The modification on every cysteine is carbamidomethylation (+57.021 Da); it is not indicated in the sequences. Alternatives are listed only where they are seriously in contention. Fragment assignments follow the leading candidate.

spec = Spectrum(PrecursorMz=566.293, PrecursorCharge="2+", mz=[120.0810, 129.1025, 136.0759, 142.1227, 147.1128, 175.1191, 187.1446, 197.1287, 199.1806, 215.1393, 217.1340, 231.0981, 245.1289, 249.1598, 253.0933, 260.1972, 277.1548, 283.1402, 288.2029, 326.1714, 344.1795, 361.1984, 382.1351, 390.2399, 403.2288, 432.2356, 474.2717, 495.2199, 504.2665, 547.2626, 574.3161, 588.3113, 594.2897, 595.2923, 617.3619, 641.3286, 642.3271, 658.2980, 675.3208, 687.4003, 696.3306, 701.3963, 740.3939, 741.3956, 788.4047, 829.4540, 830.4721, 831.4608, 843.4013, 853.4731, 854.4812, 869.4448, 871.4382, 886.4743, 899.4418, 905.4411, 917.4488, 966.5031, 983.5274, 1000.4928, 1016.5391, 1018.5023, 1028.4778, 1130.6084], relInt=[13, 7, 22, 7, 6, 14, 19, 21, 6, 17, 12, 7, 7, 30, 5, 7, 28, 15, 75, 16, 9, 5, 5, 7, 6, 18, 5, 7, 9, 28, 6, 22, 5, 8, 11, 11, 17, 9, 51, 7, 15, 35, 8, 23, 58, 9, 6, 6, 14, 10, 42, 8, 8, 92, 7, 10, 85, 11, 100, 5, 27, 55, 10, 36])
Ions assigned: 175.1191 is y1 +R | 361.1984 is y2 +W | 432.2356 is y3 +A | 547.2626 is y4 +D | 675.3208 is y5 +Q | 788.4047 is y6 +L | 917.4488 is y7 +E | 1018.5023 is y8 +T | 215.1393 is b2 +LT | 344.1795 is b3 +E | 658.2980 is y5-17 | 899.4418 is y7-18 | 1000.4928 is y8-18 | 197.1287 is b2-18 | 326.1714 is b3-18 | 187.1446 is a2
Candidate peptides:
1. LTELQDAWR | confident, 99%
Modified residues: none | Theoretical neutral mass: 1130.5720 Da | Bonds covered: 8 of 8 | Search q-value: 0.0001 | From protein: Spectrin beta chain, non-erythrocytic 1 isoform X1 (LOC113507246, A0A7E5WZP3) | Residues the ladder does not order: none

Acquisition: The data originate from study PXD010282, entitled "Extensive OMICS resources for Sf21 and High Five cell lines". The study's record names Spodoptera frugiperda and Trichoplusia ni. The sample: strain: High Five; material: cells; extract: tryptic peptides, high pH reversed-phase prefractionated; method: MaxQuant Andromeda peak list, HCD FTMS. Digest: trypsin. Fragments with a clear isotope pattern were recalculated as singly charged ions.